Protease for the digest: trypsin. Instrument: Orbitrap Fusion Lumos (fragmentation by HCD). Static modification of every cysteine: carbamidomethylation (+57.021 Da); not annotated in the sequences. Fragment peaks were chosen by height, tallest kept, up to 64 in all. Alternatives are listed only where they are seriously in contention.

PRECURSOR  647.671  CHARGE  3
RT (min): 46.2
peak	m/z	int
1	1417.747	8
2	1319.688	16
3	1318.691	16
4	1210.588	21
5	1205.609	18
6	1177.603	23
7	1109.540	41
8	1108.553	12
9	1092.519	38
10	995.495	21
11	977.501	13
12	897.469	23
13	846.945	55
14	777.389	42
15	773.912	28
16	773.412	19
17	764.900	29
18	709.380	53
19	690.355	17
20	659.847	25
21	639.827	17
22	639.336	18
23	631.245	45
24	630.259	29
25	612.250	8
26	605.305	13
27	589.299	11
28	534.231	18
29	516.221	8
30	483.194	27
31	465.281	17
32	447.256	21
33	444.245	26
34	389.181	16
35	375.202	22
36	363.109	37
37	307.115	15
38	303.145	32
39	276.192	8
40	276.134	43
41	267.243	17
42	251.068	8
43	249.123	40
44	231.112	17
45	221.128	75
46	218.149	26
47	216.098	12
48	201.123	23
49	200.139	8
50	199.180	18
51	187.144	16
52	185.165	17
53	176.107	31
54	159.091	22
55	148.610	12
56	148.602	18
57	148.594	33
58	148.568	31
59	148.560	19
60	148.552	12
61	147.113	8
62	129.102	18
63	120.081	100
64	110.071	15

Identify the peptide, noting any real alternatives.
{"FTFQVLIDEKEFPEAK": "near certain"}

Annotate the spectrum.
147.113: y1, 218.149: y2, 444.245: y4, 977.501: y8, 1092.519: y9, 1205.609: y10, 1318.691: y11, 659.847: y11²⁺, 1417.747: y12, 709.380: y12²⁺, 773.412: y13²⁺, 846.945: y14²⁺, 897.469: y15²⁺, 249.123: b2, 129.102: y1-H2O, 200.139: y2-H2O, 201.123: y2-NH3, 764.900: y13-NH3²⁺, 231.112: b2-H2O, 605.305: b5-H2O, 221.128: a2, 276.134: int. FQ, 375.202: int. FQV, 120.081: imm F, 773.912: y13²⁺ M+1, 1319.688: y11 M+1

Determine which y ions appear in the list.
y1, y2, y4, y8, y9, y10, y11, y12, y13, y14 and y15.